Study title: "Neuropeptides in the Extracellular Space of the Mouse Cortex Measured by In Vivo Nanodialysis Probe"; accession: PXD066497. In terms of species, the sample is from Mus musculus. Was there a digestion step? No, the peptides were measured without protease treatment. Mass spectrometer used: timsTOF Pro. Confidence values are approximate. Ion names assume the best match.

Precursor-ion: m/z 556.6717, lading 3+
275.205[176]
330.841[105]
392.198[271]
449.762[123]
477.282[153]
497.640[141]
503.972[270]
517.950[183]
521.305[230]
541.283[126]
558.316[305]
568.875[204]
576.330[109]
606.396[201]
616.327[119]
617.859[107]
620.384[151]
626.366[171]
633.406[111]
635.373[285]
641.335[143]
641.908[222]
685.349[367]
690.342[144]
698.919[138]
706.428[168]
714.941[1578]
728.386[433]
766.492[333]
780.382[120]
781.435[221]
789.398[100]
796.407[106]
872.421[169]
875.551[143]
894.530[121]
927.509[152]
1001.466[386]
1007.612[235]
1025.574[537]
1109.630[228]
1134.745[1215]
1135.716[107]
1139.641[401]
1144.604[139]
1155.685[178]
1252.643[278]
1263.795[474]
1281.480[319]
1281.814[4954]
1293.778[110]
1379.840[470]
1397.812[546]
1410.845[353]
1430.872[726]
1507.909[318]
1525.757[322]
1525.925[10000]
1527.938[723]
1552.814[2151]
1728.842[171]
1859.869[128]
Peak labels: y_12 at 1525.925 | y_10 at 1281.814 | y_11++ at 714.941 | y_9 at 1134.745 | y_6 at 766.492 | int. PFF at 392.198 | y_2 at 275.205 | y_11-NH3++ at 706.428
What it could be:
#1 AAPFFIVRHQLLKK (0.90)
Mods: none; Chemical formula: C81H130N22O16; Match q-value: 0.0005; Protein: Cytochrome c oxidase subunit 7C, mitochondrial (Cox7c, P17665)